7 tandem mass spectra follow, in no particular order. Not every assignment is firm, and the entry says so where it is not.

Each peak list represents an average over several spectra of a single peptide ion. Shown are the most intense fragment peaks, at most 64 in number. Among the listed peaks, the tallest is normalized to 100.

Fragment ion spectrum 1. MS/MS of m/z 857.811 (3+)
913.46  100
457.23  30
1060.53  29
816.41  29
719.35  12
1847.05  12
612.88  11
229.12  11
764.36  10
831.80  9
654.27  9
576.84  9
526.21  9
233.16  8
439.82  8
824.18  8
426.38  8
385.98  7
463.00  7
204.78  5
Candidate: VEIKRTVAAPSVFIFPPSDEQLK
Assignment confidence: 90%
Assigned peaks:
719.35  y6
816.41  y7
913.46  y8
457.23  y8^2+
1060.53  y9
229.12  b2
576.84  b11^2+
526.21  int(PPSDE)
654.27  int(PPSDEQ)

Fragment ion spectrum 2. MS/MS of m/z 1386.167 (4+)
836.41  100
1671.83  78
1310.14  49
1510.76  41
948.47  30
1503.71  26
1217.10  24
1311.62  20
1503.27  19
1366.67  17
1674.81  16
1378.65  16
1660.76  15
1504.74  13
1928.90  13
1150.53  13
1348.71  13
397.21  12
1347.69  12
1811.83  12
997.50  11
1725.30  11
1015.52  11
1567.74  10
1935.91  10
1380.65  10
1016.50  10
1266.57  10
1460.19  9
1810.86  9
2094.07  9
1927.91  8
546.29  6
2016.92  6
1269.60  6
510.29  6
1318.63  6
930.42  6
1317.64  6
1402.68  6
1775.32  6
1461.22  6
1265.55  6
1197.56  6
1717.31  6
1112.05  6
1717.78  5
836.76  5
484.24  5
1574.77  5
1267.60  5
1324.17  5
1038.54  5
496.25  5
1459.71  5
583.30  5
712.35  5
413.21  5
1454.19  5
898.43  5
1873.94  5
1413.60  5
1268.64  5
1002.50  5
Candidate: NQVSLTC[Carbamidomethyl]LVKGFYPSDIAVEWESNGQPENNYKTTPPVLDSDGSFFLYSK
Assignment confidence: 90%
Assigned peaks:
397.21  y3
510.29  y4
948.47  y8
1150.53  y10
1265.55  y11
1378.65  y12
1574.77  y14
1671.83  y15
836.41  y15^2+
1873.94  y17
1310.14  y23^2+
1402.68  y25^2+
1459.71  y26^2+
1567.74  y28^2+
1660.76  y29^2+
1725.30  y30^2+
1015.52  b9
1347.69  b12
1510.76  b13
997.50  b18^2+
1935.91  b34^2+
898.43  b8-H2O
1038.54  b19-NH3^2+
413.21  int(PSDI)
484.24  int(PSDIA)
496.25  int(KGFY)
583.30  int(PSDIAV)
1016.50  b9 M+1
1348.71  b12 M+1
1460.19  y26^2+ M+1

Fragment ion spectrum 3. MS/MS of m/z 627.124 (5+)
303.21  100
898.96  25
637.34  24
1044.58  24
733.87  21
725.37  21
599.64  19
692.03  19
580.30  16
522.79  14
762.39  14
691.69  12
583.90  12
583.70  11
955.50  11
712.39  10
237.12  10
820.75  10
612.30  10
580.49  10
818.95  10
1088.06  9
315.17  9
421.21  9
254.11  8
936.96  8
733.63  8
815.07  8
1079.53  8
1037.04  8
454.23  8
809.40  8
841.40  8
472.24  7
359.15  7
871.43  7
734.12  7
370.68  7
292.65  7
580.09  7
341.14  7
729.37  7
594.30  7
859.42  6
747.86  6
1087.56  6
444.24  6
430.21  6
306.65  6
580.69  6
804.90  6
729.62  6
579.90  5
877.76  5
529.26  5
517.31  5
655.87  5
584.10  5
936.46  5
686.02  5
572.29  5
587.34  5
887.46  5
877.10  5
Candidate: TVPSSSLGTQTYIC[Carbamidomethyl]NVNHKPSNTKVDKR
Assignment confidence: 90%
Assigned peaks:
303.21  y2
517.31  y4
1044.58  y9
522.79  y9^2+
712.39  y12^2+
818.95  y14^2+
898.96  y15^2+
599.64  y15^3+
955.50  y16^2+
637.34  y16^3+
1037.04  y17^2+
691.69  y17^3+
1087.56  y18^2+
725.37  y18^3+
820.75  y21^3+
887.46  y23^3+
472.24  b5
729.37  b8
454.23  b5-H2O
444.24  a5
359.15  int(PSSS)
529.26  int(PSSSLG)
692.03  y17^3+ M+1
1088.06  y18^2+ M+1

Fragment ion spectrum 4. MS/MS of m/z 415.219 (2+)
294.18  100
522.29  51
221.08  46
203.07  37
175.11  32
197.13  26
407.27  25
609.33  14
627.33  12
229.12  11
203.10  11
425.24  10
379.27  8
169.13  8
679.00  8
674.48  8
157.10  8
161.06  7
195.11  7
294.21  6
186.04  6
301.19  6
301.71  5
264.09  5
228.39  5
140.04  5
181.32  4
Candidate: TTPPVLDS
Assignment confidence: 90%
Assigned peaks:
221.08  y2
627.33  y6
203.10  b2
203.07  y2-H2O
609.33  y6-H2O
175.11  a2
294.18  int(PPV)
407.27  int(PPVL)
425.24  int(PVLD)
522.29  int(PPVLD)

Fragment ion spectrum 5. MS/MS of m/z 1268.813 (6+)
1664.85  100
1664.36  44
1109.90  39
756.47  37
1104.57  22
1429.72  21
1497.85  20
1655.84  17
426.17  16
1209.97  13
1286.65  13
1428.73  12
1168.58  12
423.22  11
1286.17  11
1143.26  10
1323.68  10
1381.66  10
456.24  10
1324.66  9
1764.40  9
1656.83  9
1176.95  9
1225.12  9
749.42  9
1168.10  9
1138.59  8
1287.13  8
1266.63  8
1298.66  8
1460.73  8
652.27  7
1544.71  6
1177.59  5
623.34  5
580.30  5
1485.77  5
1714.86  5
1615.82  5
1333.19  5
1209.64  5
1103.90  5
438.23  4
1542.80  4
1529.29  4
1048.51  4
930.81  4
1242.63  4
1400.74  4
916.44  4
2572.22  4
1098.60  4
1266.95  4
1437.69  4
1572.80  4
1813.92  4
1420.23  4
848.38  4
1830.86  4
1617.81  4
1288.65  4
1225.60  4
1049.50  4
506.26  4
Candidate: DYFPEPVTVSWNSGALTSGVHTFPAVLQSSGLYSLSSVVTVPSSSLGTQTYICNVNHKPSNTKVDKRVEPK
Assignment confidence: 60%
Assigned peaks:
756.47  y6
1400.74  y12
1497.85  y13
749.42  y13^2+
1428.73  y25^2+
1615.82  y29^2+
1664.36  y30^2+
1109.90  y30^3+
1764.40  y32^2+
1813.92  y33^2+
1209.64  y33^3+
1242.63  y34^3+
426.17  b3
652.27  b5
848.38  b7
1048.51  b9
1544.71  b29^2+
1420.23  y25-NH3^2+
1655.84  y30-NH3^2+
2572.22  b24-H2O
1286.65  b24-H2O^2+
1287.13  b24-NH3^2+
1664.85  b32-NH3^2+
423.22  int(PEPV)
506.26  int(QTYI)
623.34  int(PEPVTV)
1049.50  b9 M+1
1209.97  y33^3+ M+1

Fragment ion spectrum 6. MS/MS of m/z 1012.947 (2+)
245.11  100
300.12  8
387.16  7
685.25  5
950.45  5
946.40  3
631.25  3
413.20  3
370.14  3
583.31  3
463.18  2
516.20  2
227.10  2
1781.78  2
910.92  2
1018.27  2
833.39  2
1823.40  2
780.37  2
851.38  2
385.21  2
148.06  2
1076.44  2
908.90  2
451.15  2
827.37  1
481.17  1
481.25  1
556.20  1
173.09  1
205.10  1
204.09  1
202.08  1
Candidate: GFYPSDIAVEWESNGQPE
Assignment confidence: 90%
Assigned peaks:
148.06  y1
245.11  y2
631.25  y6
946.40  y8
205.10  b2
780.37  b7
851.38  b8
950.45  b9
227.10  y2-H2O
833.39  b8-H2O
202.08  int(SN)
300.12  int(PSD)
387.16  int(SNGQ)
413.20  int(PSDI)
463.18  int(YPSD)
583.31  int(PSDIAV)

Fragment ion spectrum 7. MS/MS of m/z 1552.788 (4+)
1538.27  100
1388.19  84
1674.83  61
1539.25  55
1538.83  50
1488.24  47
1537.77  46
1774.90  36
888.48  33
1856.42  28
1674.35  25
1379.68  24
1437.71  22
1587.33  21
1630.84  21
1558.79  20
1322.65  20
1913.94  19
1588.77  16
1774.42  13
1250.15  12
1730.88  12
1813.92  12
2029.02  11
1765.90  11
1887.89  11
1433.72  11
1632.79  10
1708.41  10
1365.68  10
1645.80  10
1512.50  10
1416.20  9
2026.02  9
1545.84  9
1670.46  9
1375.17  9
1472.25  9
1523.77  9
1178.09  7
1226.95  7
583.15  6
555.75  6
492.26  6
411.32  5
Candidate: TVSWNSGALTSGVHTFPAVLQSSGLYSLSSVVTVPSSSLGTQTYIC[Carbamidomethyl]NVNHKPSNTKVDK
Assignment confidence: 60%
Assigned peaks:
888.48  y8
1388.19  y25^2+
1437.71  y26^2+
1488.24  y27^2+
1537.77  y28^2+
1587.33  y29^2+
1630.84  y30^2+
1674.35  y31^2+
1730.88  y32^2+
1774.42  y33^2+
1645.80  b16
1813.92  b18
2026.02  b20
1765.90  b35^2+
1379.68  b14-H2O
1322.65  b26-NH3^2+
1365.68  b27-H2O^2+
1558.79  b31-H2O^2+
1708.41  b34-H2O^2+
1887.89  b38-NH3^2+
1538.27  y28^2+ M+1
1674.83  y31^2+ M+1
1774.90  y33^2+ M+1

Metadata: Ions fragmented via HCD.